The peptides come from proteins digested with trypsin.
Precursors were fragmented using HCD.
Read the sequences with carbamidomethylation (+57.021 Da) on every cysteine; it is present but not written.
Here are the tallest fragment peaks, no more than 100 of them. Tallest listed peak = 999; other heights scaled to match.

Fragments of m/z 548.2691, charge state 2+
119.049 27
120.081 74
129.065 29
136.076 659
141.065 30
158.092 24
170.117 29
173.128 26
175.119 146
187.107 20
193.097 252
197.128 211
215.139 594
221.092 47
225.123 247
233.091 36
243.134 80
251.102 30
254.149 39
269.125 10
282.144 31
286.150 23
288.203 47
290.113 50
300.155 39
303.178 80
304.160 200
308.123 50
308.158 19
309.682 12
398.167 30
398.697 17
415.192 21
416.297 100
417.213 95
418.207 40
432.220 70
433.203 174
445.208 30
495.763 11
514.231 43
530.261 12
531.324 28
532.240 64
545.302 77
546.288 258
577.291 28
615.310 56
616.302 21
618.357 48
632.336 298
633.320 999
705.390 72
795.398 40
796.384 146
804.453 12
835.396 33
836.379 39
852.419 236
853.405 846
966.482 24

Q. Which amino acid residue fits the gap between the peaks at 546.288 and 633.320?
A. Gap: 87.032 | Match: serine (S) | Residue mass: 87.032

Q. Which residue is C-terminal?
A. That is arginine (R).

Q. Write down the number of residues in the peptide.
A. 9 residues.

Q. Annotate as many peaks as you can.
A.
- 175.119: y1 +R
- 304.160: y2 +Q(deam)
- 433.203: y3 +E
- 546.288: y4 +L
- 633.320: y5 +S
- 796.384: y6 +Y
- 398.697: y6^2+
- 853.405: y7 +G
- 966.482: y8 +L
- 243.134: b2 +EL
- 300.155: b3 +G
- 158.092: y1-NH3
- 286.150: y2-H2O
- 415.192: y3-H2O
- 615.310: y5-H2O
- 308.158: y5-H2O^2+
- 835.396: y7-H2O
- 836.379: y7-NH3
- 225.123: b2-H2O
- 282.144: b3-H2O
- 445.208: b4-H2O
- 532.240: b5-H2O
- 215.139: a2
- 193.097: internal GY-CO
- 221.092: internal GY
- 233.091: internal YS-H2O
- 251.102: internal YS
- 290.113: internal GYS-H2O
- 308.123: internal GYS
- 136.076: imm. Y

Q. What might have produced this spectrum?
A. ELGYSLEQ(deam)R
Match confidence: secure
Lower-ranked matches: none found

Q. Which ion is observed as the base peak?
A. Peak at m/z 633.320, assigned y5: the last 5 residues (SLEQR), charge 1+.